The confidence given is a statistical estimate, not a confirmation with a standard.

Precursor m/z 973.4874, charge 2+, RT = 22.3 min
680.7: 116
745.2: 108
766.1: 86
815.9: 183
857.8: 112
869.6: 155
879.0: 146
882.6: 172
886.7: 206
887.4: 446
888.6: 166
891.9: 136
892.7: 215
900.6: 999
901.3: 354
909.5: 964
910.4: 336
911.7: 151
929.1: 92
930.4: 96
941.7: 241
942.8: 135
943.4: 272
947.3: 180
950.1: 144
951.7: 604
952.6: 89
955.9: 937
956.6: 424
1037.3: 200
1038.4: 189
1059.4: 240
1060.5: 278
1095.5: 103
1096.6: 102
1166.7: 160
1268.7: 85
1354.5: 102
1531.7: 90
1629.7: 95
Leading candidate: KSQTFSTAADNQTQVGIK and a sodium ion in place of a proton (+21.982 Da), position not fixed by the fragments
Est. probability: 40%
Lower-ranked matches: something else - 60%
Neutral mass: 1944.960 Da
Fragment annotation:
887.4: y8
1095.5: y10
1166.7: y11
1354.5: y13
909.5: y17 2+
1059.4: b10
1629.7: b15
900.6: b17 2+ or y17-H2O 2+
888.6: y8 13C

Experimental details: Biological source: Trypanosoma brucei. Conditions of this sample: material: cell lysate; treatment: affinity pull-down with TbUMSBP2 bait; extract: high-salt eluate, SDS-PAGE gel band, tryptic digest. Protein digestion was performed with trypsin. Acquired on LTQ Orbitrap with CID. Fragment masses are of low resolution, good to about 0.5 m/z.